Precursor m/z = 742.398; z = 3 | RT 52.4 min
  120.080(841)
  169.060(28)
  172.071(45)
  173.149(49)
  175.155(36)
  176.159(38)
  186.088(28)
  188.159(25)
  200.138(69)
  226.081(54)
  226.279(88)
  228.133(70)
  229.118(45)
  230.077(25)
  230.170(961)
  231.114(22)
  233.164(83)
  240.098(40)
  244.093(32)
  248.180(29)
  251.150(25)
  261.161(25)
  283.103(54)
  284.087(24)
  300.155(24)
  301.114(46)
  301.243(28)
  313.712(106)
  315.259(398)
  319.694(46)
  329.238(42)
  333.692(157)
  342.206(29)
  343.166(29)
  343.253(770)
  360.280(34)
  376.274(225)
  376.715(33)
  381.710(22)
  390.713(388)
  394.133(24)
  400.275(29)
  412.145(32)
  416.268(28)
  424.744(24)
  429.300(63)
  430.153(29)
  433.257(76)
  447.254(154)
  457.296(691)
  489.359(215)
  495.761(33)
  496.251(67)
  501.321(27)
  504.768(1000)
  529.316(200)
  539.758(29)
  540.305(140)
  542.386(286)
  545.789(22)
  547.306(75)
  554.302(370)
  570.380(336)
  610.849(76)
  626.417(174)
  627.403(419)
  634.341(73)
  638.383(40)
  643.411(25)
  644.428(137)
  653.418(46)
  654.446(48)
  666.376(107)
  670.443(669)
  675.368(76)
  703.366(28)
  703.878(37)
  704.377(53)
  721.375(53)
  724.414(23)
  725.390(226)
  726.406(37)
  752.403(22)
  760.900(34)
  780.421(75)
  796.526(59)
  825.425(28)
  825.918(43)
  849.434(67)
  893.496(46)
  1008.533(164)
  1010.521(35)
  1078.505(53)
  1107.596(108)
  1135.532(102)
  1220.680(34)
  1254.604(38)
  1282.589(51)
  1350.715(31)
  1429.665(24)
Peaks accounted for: {"y1": 376.274, "y2": 489.359, "y3": 626.417, "y3 2+": 313.712, "y5": 796.526, "b1": 329.238, "b2": 416.268, "b3": 547.306, "b4": 634.341, "b5": 721.375, "b6": 849.434, "b8": 1078.505, "b9": 1135.532, "b10": 1282.589, "b11": 1429.665, "b5-H2O": 703.366, "a1": 301.243, "a10": 1254.604, "Imm-F": 120.080, "intact tag": 230.170}
Rank 1: (tmt)-VSMSSQNDGFFAVHLK(tmt)
Estimated probability: 0.99
Elemental formula: C94[13C]8H159N23[15N]2O28S; Calculated mass: 2224.1716 Da; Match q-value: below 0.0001; Source protein: Unconventional myosin-Ib (MYO1B, O43795); Location: 1037-1052; Protein's organism: Homo sapiens

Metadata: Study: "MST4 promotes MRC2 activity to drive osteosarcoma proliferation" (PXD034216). Organism(s): Homo sapiens. Experimental condition: strain: SaOS-2; material: osteosarcoma cells; tmt mix: MST4 overexpression and empty vector control, three replicates each. Enzyme: trypsin. For these measurements the instrument was Orbitrap Fusion and fragmentation was done by HCD.